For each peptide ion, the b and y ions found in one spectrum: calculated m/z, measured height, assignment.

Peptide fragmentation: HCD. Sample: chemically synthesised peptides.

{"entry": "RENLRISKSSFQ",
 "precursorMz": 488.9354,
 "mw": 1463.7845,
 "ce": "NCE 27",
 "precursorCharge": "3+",
 "mz_values": [147.076, 294.145, 499.299, 586.331, 659.865],
 "intensity_values": [571, 71, 71, 214, 999],
 "ann": ["y1", "y2", "b8++", "b10++", "b11++"]}

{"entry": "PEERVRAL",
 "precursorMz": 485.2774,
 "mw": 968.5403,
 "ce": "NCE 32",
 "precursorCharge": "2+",
 "mz_values": [227.103, 307.708, 372.230, 384.212, 458.309],
 "intensity_values": [143, 143, 999, 143, 71],
 "ann": ["b2", "y5++", "y6++", "b6++", "y4"]}

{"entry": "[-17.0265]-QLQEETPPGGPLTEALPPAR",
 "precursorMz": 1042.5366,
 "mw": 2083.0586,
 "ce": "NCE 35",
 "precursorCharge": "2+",
 "mz_values": [175.119, 225.123, 246.156, 343.209, 353.182, 440.262, 482.225, 553.346, 611.267, 624.383, 638.356, 686.883, 712.315, 753.425, 854.473, 1064.610, 1121.631, 1178.653, 1275.706, 1372.758, 1473.806, 1602.849],
 "intensity_values": [130, 50, 10, 50, 280, 999, 150, 50, 30, 80, 140, 909, 50, 60, 70, 90, 50, 80, 190, 460, 40, 20],
 "ann": ["y1", "b2", "y2", "y3", "b3", "y4", "b4", "y5", "b5", "y6", "y13++", "y14++", "b6", "y7", "y8", "y10", "y11", "y12", "y13", "y14", "y15", "y16"]}

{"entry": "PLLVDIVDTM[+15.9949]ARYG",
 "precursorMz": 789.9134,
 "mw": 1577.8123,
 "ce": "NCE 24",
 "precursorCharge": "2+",
 "mz_values": [211.144, 239.103, 324.228, 395.204, 423.297, 466.241, 538.324, 613.276, 651.408, 670.866, 684.845, 714.324, 741.387, 750.476, 752.397, 829.351, 865.503, 928.419, 966.551, 1041.503, 1113.586, 1156.530, 1184.623, 1255.599, 1368.683, 1481.767],
 "intensity_values": [859, 20, 999, 80, 500, 100, 579, 90, 400, 320, 50, 270, 30, 200, 200, 549, 130, 719, 30, 330, 40, 859, 20, 500, 360, 40],
 "ann": ["b2", "y2", "b3", "y3", "b4", "y4", "b5", "y5", "b6", "b12++", "y12++", "y6", "y13++", "b7", "b13++", "y7", "b8", "y8", "b9", "y9", "b10", "y10", "b11", "y11", "y12", "y13"]}

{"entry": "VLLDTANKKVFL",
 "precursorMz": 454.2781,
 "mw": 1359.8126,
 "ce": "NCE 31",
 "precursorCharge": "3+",
 "mz_values": [132.102, 213.160, 279.170, 374.739, 410.258, 460.782, 492.298, 506.334, 518.295, 574.837, 631.379, 634.429, 748.472, 819.509, 920.556, 983.588, 1035.583],
 "intensity_values": [170, 420, 859, 40, 130, 599, 70, 180, 729, 999, 390, 140, 250, 190, 190, 120, 330],
 "ann": ["y1", "b2", "y2", "y6++", "y7++", "y8++", "b9++", "y4", "y9++", "y10++", "y11++", "y5", "y6", "y7", "y8", "b9", "y9"]}